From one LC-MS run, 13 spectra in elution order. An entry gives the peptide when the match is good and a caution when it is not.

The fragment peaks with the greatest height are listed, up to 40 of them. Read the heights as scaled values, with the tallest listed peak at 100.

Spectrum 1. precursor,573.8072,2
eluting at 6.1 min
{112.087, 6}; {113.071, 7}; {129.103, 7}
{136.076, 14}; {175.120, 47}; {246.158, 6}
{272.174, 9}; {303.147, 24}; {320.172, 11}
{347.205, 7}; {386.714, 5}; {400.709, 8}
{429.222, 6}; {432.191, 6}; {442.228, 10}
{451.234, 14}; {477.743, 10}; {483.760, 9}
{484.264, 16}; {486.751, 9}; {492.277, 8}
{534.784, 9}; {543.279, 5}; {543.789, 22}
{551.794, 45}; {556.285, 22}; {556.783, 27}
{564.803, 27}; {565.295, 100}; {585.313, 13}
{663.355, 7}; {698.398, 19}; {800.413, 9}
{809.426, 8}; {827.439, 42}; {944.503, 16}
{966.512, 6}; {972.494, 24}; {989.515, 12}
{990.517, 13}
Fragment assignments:
- y1, 175.120
- y2, 246.158
- y3, 347.205
- y4, 484.264
- y5, 585.313
- y6, 698.398
- y7, 827.439
- y8^2, 492.277
- b2, 320.172
- b5, 663.355
- b6, 800.413
- b6^2, 400.709
- b7^2, 451.234
- b8, 972.494
- b8^2, 486.751
- y7-H2O, 809.426
- y8-NH3, 966.512
- y8-NH3^2, 483.760
- b2-NH3, 303.147
- b3-NH3, 432.191
- b7-H2O^2, 442.228
- b8-H2O^2, 477.743
- a8, 944.503
- parent-H2O^2, 564.803
- parent-NH3^2, 565.295
- Imm-R-NH3, 112.087
- Imm-Y, 136.076
Sequence: YRELTHTAR, probability 0.99
Error: +5.0 ppm; Backbone bonds with an ion: 8 of 8; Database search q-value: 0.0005; Species: Acididesulfobacillus acetoxydans; Observed mass: 1145.600 Da; Order not fixed by the main ion series: none

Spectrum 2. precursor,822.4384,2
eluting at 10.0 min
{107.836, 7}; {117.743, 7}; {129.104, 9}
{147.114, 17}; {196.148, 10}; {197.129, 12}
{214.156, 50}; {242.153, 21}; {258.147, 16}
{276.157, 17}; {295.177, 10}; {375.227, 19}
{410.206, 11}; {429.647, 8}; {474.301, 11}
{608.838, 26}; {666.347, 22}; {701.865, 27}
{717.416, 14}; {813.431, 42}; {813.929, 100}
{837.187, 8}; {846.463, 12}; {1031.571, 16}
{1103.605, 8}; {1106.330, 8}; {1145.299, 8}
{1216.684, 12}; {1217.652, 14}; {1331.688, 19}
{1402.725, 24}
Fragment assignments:
- y1, 147.114
- y2, 276.157
- y3, 375.227
- y4, 474.301
- y7, 717.416
- y8, 846.463
- y10, 1031.571
- y12, 1217.652
- y13, 1331.688
- y13^2, 666.347
- y14, 1402.725
- y14^2, 701.865
- b2, 242.153
- y1-H2O, 129.104
- y2-H2O, 258.147
- b3-H2O, 295.177
- b4-NH3, 410.206
- a2, 214.156
- parent-H2O^2, 813.431
- parent-NH3^2, 813.929
Sequence: QIANN(deam)AGKEGSVVVEK, probability 0.40; else QIAN(deam)NAGKEGSVVVEK, probability 0.35
The doubt is over which residue is modified.
Observed mass: 1642.862 Da

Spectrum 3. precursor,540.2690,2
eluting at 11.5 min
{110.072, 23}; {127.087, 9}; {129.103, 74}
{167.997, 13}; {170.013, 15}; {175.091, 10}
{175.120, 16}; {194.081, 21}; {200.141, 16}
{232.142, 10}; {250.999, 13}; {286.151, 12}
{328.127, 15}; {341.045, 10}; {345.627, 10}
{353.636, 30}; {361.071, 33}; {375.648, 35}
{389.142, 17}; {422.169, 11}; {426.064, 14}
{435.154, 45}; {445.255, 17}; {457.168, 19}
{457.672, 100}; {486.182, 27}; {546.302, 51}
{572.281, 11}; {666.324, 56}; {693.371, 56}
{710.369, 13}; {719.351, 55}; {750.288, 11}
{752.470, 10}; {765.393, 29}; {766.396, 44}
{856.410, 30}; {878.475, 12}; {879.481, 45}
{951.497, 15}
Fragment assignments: no assignments
Sequence: no reliable match
Observed mass: 1078.523 Da

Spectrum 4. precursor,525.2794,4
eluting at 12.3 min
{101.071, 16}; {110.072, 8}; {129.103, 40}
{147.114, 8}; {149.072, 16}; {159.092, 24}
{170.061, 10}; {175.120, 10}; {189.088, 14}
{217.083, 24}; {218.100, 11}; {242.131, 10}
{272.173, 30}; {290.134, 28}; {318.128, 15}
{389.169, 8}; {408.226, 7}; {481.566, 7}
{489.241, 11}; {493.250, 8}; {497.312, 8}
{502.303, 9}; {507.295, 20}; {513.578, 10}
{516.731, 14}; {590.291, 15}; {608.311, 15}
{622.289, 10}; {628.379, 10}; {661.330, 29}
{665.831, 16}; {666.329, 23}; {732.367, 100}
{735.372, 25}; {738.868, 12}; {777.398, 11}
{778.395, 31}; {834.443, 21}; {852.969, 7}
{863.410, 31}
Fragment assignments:
- y1, 147.114
- y5, 502.303
- y1-H2O, 129.103
- a2, 101.071
- Imm-H, 110.072
- Imm-W, 159.092
Sequence: GAEHPHLAQKPEVW(ox)AVQGK, probability 0.25
Observed mass: 2097.088 Da

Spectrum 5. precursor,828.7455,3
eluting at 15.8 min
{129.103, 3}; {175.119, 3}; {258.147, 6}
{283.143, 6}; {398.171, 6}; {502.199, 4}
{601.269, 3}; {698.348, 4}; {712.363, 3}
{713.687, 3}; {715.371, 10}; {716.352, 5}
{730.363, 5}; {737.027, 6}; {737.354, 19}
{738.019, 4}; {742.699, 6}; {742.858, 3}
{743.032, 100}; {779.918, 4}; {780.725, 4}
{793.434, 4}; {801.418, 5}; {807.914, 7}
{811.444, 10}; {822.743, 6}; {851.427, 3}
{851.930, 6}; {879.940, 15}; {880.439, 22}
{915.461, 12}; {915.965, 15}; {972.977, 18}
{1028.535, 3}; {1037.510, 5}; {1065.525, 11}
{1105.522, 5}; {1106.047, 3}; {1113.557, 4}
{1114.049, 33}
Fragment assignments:
- y1, 175.119
- y15^2, 715.371
- y17^2, 807.914
- y18^2, 851.427
- y19^2, 879.940
- y20^2, 915.461
- y21^2, 972.977
- y23^2, 1065.525
- y24^2, 1114.049
- y24^3, 743.032
- y25^3, 780.725
- b3, 258.147
- y24-NH3^2, 1105.522
- parent-H2O^3, 822.743
- internal PGQ, 283.143
- internal PGQN(deam), 398.171
- y18^2 iso1, 851.930
- y19^2 iso1, 880.439
- y20^2 iso1, 915.965
Sequence: SGIPGQN(deam)AGSGQGSGGPGFTGRAPVNR, probability 0.85
Error: +9.9 ppm; Backbone bonds with an ion: 10 of 26; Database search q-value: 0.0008; Species: Acididesulfobacillus acetoxydans; Observed mass: 2483.215 Da; Order not fixed by the main ion series: S1-G2, G5-Q6, G11-Q12, G13-N26

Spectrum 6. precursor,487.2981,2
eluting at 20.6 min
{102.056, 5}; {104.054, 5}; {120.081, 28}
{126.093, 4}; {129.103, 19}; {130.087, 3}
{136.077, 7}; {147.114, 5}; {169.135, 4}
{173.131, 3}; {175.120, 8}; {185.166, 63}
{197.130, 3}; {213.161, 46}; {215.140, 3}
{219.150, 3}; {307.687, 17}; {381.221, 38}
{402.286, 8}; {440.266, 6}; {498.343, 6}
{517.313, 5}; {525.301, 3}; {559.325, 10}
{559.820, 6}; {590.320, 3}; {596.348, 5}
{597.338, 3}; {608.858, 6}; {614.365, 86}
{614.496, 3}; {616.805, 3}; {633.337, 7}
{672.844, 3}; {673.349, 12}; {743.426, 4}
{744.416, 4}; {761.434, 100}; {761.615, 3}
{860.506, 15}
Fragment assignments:
- y1, 147.114
- y3, 402.286
- y4, 517.313
- y5, 614.365
- y5^2, 307.687
- y6, 761.434
- y6^2, 381.221
- y7, 860.506
- b2, 213.161
- y1-H2O, 129.103
- y1-NH3, 130.087
- y5-NH3, 597.338
- y6-H2O, 743.426
- y6-NH3, 744.416
- a2, 185.166
- Imm-F, 120.081
Sequence: IVFPDRVK, probability 0.99
Error: +6.2 ppm; Backbone bonds with an ion: 6 of 7; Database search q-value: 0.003; Species: Acididesulfobacillus acetoxydans; Observed mass: 972.582 Da; Order not fixed by the main ion series: R6-V7

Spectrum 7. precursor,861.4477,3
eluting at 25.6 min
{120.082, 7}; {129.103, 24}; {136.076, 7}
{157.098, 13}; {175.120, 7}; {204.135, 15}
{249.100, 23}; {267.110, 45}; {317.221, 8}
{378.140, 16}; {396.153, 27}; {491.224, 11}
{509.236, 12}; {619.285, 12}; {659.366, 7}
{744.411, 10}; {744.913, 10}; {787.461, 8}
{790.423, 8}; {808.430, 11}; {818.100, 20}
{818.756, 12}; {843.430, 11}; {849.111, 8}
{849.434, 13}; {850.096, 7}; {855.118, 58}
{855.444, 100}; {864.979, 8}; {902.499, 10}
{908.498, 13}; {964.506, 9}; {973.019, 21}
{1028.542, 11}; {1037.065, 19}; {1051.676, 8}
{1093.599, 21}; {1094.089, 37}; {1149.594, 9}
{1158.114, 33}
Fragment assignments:
- y2, 204.135
- y3, 317.221
- y7, 659.366
- y8, 787.461
- y9, 902.499
- y15^2, 744.411
- y16^2, 808.430
- y17^2, 864.979
- y18^2, 908.498
- y19^2, 973.019
- y21^2, 1093.599
- y22^2, 1158.114
- y23^3, 818.100
- b2, 267.110
- b3, 396.153
- b4, 509.236
- y1-H2O, 129.103
- y19-NH3^2, 964.506
- y20-NH3^2, 1028.542
- y22-NH3^2, 1149.594
- b2-H2O, 249.100
- b3-H2O, 378.140
- b4-H2O, 491.224
- b5-H2O, 619.285
- parent-H2O^3, 855.118
- parent-NH3^3, 855.444
- y15^2 iso1, 744.913
Sequence: EHELQESIQGTEGKLDKAEAALGK as its M+1 isotope, probability 0.99
Backbone bonds with an ion: 14 of 23; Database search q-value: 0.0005; Species: Acididesulfobacillus acetoxydans; Observed mass: 2581.321 Da (M+1 peak); Order not fixed by the main ion series: G10-L15, A18-A21, G23-K24

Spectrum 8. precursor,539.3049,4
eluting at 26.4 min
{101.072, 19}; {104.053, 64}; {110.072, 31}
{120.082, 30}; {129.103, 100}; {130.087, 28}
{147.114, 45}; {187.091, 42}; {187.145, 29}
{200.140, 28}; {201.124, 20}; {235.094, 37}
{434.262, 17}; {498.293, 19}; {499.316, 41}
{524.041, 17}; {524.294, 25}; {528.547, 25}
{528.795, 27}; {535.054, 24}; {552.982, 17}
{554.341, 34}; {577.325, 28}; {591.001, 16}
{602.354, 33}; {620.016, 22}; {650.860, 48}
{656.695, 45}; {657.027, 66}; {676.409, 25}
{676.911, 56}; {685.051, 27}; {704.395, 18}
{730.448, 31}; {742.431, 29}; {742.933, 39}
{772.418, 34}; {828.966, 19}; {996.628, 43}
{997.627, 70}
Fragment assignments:
- y1, 147.114
- y5, 602.354
- y6, 730.448
- y7^2, 434.262
- y10^2, 577.325
- y11^2, 650.860
- y13^2, 772.418
- y14^2, 828.966
- y14^3, 552.982
- y18^3, 685.051
- b5, 498.293
- y1-H2O, 129.103
- y1-NH3, 130.087
- a2, 187.145
- parent-NH3^4, 535.054
- Imm-Q, 101.072
- Imm-H, 110.072
- Imm-F, 120.082
Sequence: TLT(-h2o)SLIDKFNATHKDIQVK, probability 0.30; else T(-h2o)LTSLIDKFNATHKDIQVK, probability 0.30; else TLTS(-h2o)LIDKFNATHKDIQVK, probability 0.25
The doubt is over which residue is modified.
Species: Acididesulfobacillus acetoxydans; Observed mass: 2153.190 Da

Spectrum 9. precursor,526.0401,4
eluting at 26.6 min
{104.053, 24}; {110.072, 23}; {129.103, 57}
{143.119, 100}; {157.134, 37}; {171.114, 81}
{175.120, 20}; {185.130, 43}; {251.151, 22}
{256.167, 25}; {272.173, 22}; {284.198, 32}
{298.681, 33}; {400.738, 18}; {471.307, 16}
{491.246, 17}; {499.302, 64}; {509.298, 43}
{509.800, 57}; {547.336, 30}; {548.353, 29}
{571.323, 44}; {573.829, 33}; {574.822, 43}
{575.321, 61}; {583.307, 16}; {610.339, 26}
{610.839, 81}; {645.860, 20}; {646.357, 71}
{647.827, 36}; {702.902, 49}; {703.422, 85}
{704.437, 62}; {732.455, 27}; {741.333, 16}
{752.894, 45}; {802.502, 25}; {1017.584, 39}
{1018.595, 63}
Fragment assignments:
- y1, 175.120
- y8^2, 491.246
- y10^2, 583.307
- y11^2, 647.827
- y13^2, 752.894
- b5, 499.302
- b6^2, 298.681
- a5, 471.307
Sequence: TRAGLPPLEAIYTAEDARR as its M+1 isotope, probability 0.90
Backbone bonds with an ion: 6 of 18; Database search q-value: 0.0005; Species: Acididesulfobacillus acetoxydans; Observed mass: 2100.131 Da (M+1 peak); Order not fixed by the main ion series: T1-L5, P7-L8, A10-I11, Y12-R18

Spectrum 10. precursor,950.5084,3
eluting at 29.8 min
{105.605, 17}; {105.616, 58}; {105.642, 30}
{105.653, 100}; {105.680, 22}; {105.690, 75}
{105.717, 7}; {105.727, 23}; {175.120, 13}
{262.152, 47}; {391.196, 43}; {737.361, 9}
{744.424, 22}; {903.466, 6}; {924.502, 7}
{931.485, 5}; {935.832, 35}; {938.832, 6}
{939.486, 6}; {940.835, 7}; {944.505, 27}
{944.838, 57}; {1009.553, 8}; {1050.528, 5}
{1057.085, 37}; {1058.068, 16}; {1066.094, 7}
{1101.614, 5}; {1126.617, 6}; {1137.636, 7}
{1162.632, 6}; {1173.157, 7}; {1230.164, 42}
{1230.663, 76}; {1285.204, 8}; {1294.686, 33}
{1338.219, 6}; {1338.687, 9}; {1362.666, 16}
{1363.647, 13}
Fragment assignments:
- y1, 175.120
- y2, 262.152
- y3, 391.196
- y9, 903.466
- y10, 1050.528
- y13, 1362.666
- y20^2, 1057.085
- b7, 737.361
- b14^2, 744.424
- b19^2, 1009.553
- b20^2, 1066.094
- b21^2, 1101.614
- b24^2, 1230.164
- b25^2, 1294.686
- y21-NH3^2, 1126.617
- parent-H2O^3, 944.505
- parent-NH3^3, 944.838
- b24^2 iso1, 1230.663
Sequence: YTGSTARPVLATIRPNTFAIAAADESR, probability 0.90
Error: +7.1 ppm; Backbone bonds with an ion: 10 of 26; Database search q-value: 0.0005; Species: Acididesulfobacillus acetoxydans; Observed mass: 2848.503 Da; Order not fixed by the main ion series: Y1-R7, P8-R14, P15-T17, A22-D24

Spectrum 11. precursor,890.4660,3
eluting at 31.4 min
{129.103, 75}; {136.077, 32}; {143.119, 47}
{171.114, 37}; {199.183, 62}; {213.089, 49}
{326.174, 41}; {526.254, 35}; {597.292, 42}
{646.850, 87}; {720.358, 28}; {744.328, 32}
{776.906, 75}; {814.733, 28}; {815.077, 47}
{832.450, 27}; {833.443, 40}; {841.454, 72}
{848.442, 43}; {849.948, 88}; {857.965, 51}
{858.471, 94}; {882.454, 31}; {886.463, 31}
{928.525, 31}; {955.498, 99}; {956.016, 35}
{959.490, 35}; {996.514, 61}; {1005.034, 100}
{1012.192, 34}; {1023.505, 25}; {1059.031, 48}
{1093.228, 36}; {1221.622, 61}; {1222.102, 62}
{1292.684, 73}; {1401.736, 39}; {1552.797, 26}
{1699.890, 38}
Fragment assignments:
- y7, 928.525
- y12, 1401.736
- y15^2, 849.948
- y18^2, 1023.505
- y19^2, 1059.031
- y22^2, 1221.622
- y15-NH3^2, 841.454
- a2, 199.183
- Imm-Y, 136.077
Sequence: IIPDLAEAM(ox)PTVSNNGTTYTFKLR as its M+1 isotope, probability 0.90
Backbone bonds with an ion: 6 of 23; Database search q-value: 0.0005; Species: Acididesulfobacillus acetoxydans; Observed mass: 2668.376 Da (M+1 peak); Order not fixed by the main ion series: P3-L5, E7-M9, P10-V12, S13-T17, T18-R24

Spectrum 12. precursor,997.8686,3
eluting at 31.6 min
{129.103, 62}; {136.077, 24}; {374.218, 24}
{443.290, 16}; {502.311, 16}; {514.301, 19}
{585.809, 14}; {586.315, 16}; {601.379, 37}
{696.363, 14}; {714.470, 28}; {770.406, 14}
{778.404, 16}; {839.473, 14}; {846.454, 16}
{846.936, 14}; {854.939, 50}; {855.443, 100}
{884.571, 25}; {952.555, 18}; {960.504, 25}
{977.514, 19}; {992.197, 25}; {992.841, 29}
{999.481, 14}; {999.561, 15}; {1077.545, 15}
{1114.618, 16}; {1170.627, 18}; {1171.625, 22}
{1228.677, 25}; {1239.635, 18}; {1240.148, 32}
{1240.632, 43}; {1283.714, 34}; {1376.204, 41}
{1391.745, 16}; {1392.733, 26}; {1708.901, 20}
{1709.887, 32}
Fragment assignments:
- y3, 374.218
- y4, 502.311
- y5, 601.379
- y6, 714.470
- y8, 884.571
- y10, 1114.618
- y11, 1228.677
- y12, 1391.745
- y12^2, 696.363
- y15, 1708.901
- y15^2, 854.939
- y21^2, 1239.635
- b5, 514.301
- b8, 839.473
- b9, 952.555
- b10, 1170.627
- b10^2, 585.809
- b11, 1283.714
- parent-NH3^3, 992.197
- Imm-Y, 136.077
- b10^2 iso1, 586.315
- y15^2 iso1, 855.443
- b10 iso1, 1171.625
- y21^2 iso1, 1240.148
Sequence: IKGTNPDLIW(diox)LPGYYNDDGLIVKQAR, probability 0.90
Error: +11.3 ppm; Backbone bonds with an ion: 13 of 25; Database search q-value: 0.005; Species: Acididesulfobacillus acetoxydans; Observed mass: 2990.584 Da; Order not fixed by the main ion series: I1-N5, P6-L8, P12-Y14, G19-L20, Q24-R26

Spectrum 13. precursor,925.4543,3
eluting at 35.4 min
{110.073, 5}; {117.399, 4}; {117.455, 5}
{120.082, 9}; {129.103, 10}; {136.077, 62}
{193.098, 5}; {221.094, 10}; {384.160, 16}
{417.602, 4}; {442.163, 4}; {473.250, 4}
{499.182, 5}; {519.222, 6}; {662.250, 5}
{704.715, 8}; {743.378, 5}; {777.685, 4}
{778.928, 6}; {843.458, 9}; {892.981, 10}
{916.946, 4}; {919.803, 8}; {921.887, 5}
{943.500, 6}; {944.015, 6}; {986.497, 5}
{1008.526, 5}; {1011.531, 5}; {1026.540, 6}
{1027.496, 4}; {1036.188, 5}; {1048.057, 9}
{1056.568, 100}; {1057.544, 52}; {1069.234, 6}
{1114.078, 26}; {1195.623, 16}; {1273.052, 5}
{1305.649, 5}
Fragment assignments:
- y5, 473.250
- y14^2, 778.928
- y15^2, 843.458
- y16^2, 892.981
- y17^2, 943.500
- y19^2, 1056.568
- y20^2, 1114.078
- y21^2, 1195.623
- y23^2, 1305.649
- b2, 221.094
- b3, 384.160
- b5, 662.250
- y19-NH3^2, 1048.057
- a2, 193.098
- internal YYD, 442.163
- internal GYYD, 499.182
- Imm-H, 110.073
- Imm-F, 120.082
- Imm-Y, 136.077
Sequence: YGYYDPETVENVRHLGFFLGGPSR as its M+1 isotope, probability 0.90
Backbone bonds with an ion: 10 of 23; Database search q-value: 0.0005; Species: Acididesulfobacillus acetoxydans; Observed mass: 2773.341 Da (M+1 peak); Order not fixed by the main ion series: P6-E7, N11-L19, G20-R24

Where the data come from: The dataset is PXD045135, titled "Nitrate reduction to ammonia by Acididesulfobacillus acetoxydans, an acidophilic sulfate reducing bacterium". Sample organism: Acididesulfobacillus acetoxydans. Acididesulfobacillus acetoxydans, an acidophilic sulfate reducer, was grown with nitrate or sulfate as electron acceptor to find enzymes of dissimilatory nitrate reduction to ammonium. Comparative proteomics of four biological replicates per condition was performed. The sample: strain: DSM 29876; material: cells; medium: anoxic basal medium with glycerol and yeast extract; time: mid-exponential phase; treatment: sulfate as electron acceptor (20 mM sulfate). Proteins were proteolysed with trypsin. Note that the data were acquired on Orbitrap Exploris 480 with HCD fragmentation.